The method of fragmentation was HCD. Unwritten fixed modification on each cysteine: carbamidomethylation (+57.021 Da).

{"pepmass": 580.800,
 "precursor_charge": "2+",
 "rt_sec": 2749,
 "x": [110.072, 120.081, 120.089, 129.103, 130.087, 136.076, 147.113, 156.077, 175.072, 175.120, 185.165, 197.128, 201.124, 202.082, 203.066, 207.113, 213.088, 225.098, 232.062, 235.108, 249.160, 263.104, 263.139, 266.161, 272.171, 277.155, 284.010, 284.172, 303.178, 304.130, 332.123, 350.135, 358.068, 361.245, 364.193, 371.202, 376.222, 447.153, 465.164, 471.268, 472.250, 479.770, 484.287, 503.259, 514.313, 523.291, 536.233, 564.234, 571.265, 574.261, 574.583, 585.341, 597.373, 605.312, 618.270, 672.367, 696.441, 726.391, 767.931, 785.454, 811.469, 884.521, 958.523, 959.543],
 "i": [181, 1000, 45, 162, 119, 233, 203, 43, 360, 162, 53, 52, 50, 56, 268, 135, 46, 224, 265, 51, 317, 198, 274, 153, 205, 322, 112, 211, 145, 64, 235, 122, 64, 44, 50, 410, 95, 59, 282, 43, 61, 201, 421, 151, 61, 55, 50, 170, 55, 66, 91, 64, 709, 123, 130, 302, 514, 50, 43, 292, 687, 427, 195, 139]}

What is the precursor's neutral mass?
Taking the proton mass 1.00728 off the m/z and then multiplying by 2 gives 1159.585 Da.

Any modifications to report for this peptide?
No modification to report.

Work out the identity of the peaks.
- immonium F, 120.08
- y5, 597.37
- y7, 811.47
- y6, 696.44
- y4, 484.29
- y3, 371.20
- a2, 175.07
- b4, 465.16
- b2, 203.07
- b3-H2O, 332.12
- internal-SH, 225.10
- y2, 284.17
- y1, 147.11
- y8++, 479.77
- internal-FD, 263.10
- immonium H, 110.07
- b5, 564.23
- y1-H2O, 129.10
- y2-H2O, 266.16
- internal-SF-CO, 207.11
- b3, 350.14
- y1-NH3, 130.09
- b4-H2O, 447.15
- y9++, 523.29
- internal-SF, 235.11
- internal-LS, 201.12
- a5, 536.23

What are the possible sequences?
* DSFDVLLSHK, 0.99

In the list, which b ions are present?
b2, b3, b4 and b5.

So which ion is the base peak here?
m/z 120.081 is identified as immonium F, representing the immonium ion of phenylalanine.

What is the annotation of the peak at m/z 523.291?
m/z 523.291, ion y9++, the last 9 residues (SFDVLLSHK), charge 2+.